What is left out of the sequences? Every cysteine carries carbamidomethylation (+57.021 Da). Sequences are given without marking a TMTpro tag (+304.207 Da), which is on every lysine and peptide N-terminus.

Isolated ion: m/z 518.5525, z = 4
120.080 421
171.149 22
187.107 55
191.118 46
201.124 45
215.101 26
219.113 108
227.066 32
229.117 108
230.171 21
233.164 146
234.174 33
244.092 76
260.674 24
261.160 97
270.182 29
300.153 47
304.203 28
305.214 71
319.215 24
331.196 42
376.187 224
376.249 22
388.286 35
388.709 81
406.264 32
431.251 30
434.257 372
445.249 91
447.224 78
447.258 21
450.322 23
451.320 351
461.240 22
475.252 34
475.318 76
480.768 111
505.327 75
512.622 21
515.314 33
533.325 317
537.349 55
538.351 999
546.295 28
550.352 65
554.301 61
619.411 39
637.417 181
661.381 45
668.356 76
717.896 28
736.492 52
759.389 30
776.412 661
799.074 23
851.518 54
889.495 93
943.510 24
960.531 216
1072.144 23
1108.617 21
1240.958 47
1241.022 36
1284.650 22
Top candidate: EVQDLAFLDVVSK - 99%
Monoisotopic mass: 2070.1858 Da
Error: -2.4 ppm
Explained intensity: 81%
Source protein: Rap1 GTPase-GDP dissociation stimulator 1 (RAP1GDS1, P52306)
Location: 571-583
Protein's organism: Homo sapiens
Measured neutral mass: 2070.181 Da
Order not shown by the fragments: F7-L8
Assignments: {"y1": 451.32, "y2": 538.35, "y3": 637.42, "y3++": 319.22, "y4": 736.49, "y5": 851.52, "b1": 434.26, "b2": 533.33, "b3": 661.38, "b4": 776.41, "b5": 889.50, "b6": 960.53, "y2-H2O++": 260.67, "y3-H2O": 619.41, "b2-H2O": 515.31, "b4-NH3": 759.39, "b6-NH3": 943.51, "a1": 406.26, "a2": 505.33, "int VS": 187.11, "int AF-CO": 191.12, "int DL-CO": 201.12, "int DV": 215.10, "int AF": 219.11, "int DL": 229.12, "int FL-CO": 233.16, "int QD": 244.09, "int FL": 261.16, "int DLA": 300.15, "int FLD": 376.19, "int DLAF": 447.22, "int FLDV": 475.25, "immonium F": 120.08, "whole tag": 305.21}

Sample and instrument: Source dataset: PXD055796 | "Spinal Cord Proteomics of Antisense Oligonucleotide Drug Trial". Sample source (organism): Homo sapiens. Conditions of this sample: run type: fraction series; material: spinal cord tissue; extract: high-pH reversed-phase peptide fraction; fraction: 87. The digest was prepared with trypsin. The mass spectrometer used was Orbitrap Astral, with HCD as the fragmentation method.